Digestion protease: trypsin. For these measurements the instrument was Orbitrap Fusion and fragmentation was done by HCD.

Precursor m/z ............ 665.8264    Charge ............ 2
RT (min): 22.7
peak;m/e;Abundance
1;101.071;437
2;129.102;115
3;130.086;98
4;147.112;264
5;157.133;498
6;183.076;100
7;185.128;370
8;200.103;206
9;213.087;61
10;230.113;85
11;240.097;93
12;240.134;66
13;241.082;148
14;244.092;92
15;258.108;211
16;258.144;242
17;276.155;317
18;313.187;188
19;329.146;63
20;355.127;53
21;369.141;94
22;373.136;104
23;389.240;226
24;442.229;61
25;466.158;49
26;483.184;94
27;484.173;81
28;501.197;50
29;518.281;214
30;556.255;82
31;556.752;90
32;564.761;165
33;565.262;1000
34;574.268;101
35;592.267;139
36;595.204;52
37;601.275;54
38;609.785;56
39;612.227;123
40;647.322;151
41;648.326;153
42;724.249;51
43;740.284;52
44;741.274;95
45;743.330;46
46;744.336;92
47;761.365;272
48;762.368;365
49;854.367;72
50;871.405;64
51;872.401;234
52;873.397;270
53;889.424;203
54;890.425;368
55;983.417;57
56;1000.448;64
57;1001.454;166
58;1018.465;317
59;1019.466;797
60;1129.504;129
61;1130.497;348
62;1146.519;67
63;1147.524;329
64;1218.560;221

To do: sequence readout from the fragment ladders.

Precursor m/z 665.8264, charge 2+, neutral mass 1329.638 Da.

We read the y series from the C-terminus, starting from water plus a proton (19.018):
y1 147.112: +128.094 = K
y2 276.155: +129.043 = E
y3 389.240: +113.085 = L/I
y4 518.281: +129.041 = E
y5 647.322: +129.041 = E
y6 761.365: +114.043 = N
y7 889.424: +128.059 = Q
y8 1018.465: +129.041 = E
y9 1146.519: +128.054 = Q
Beyond the last y ion, up to the whole peptide (MH+): 184.13 = a gap that could be A + L/I

b series from the N-terminal end, starting value H+ (1.007):
b2 185.128: +184.121 = a gap that could be A + L/I
b3 313.187: +128.059 = Q
b4 442.229: +129.042 = E

These steps get as far as <184.121>QEQNEELEK, leaving the gaps open. Mass does not tell L from I, so L stands for either.

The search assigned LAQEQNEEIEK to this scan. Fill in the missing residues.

184.121: LA, 184.121 by calculation
Whole peptide: calculated 1329.641 Da, measured 1329.638.

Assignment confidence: 99%
Matched peaks:
y1	147.112
y2	276.155
y3	389.240
y4	518.281
y5	647.322
y6	761.365
y7	889.424
y8	1018.465
y9	1146.519
b2	185.128
b3	313.187
b4	442.229
y1-H2O	129.102
y1-NH3	130.086
y2-H2O	258.144
y6-NH3	744.336
y7-H2O	871.405
y7-NH3	872.401
y8-H2O	1000.448
y9-NH3	1129.504
y9-H2O 2+	564.761
a2	157.133
internal AQ	200.103
internal QE-CO	230.113
internal QE-H2O	240.097
internal NE	244.092
internal QE	258.108
internal AQE	329.146
internal NEE-H2O	355.127
internal NEE	373.136
internal EQNE	501.197
Imm-Q	101.071